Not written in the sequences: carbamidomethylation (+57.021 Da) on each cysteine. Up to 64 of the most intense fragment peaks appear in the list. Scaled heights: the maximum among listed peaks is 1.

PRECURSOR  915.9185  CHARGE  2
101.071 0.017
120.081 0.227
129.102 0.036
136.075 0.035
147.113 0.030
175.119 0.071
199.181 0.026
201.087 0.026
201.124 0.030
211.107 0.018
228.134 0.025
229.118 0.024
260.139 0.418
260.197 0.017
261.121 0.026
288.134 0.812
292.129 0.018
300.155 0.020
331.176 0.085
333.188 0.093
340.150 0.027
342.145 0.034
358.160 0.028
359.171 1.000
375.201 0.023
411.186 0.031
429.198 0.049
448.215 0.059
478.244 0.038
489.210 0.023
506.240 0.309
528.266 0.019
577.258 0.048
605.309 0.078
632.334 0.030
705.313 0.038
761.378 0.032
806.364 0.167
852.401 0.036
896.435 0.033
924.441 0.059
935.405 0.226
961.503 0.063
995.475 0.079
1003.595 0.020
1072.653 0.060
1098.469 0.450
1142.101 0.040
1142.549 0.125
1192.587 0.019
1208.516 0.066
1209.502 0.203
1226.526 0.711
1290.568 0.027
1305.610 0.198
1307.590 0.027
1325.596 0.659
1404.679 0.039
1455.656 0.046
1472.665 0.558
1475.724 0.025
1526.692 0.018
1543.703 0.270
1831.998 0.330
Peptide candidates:
1. [Delta:H(2)C(2)]-NFAFVQYETQEDASR: 85%
Modifications: an acetaldehyde adduct on the N-terminus
Monoisotopic mass: 1829.8220 Da
Mass error: +0.2 ppm
Assigned peaks: 175.119 = y1 +R | 333.188 = y3 +AS | 448.215 = y4 +D | 577.258 = y5 +E | 705.313 = y6 +Q | 806.364 = y7 +T | 935.405 = y8 +E | 1098.469 = y9 +Y | 1226.526 = y10 +Q | 1325.596 = y11 +V | 1472.665 = y12 +F | 1543.703 = y13 +A | 288.134 = b2 +[Delta:H(2)C(2)]-NF | 359.171 = b3 +A | 506.240 = b4 +F | 605.309 = b5 +V | 896.435 = b7 +QY | 1208.516 = y10-18 | 1209.502 = y10-17 | 1307.590 = y11-18 | 342.145 = b3-17 | 489.210 = b4-17 | 260.139 = a2 | 331.176 = a3 | 478.244 = a4 | 228.134 = internal VQ | 292.129 = internal QY | 375.201 = internal FVQ | 101.071 = imm(Q) | 120.081 = imm(F) | 136.075 = imm(Y)

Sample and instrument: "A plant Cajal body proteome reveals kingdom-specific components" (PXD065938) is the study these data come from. The analysed material came from Nicotiana benthamiana. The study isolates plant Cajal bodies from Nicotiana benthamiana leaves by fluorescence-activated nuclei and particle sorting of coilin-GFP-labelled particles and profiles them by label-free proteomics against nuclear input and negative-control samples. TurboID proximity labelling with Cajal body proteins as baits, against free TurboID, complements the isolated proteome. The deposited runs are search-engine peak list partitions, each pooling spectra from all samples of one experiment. Sample conditions: material: leaf nuclear fractions and isolated Cajal bodies; extract: fluorescence-activated sorted nuclei and particles, crosslink reversed; method: label-free, Orbitrap Exploris 480, top20 HCD; pooled peak list. Proteolytic enzyme: trypsin. Processing: isotope clusters collapsed and converted to charge 1; other peaks left as measured.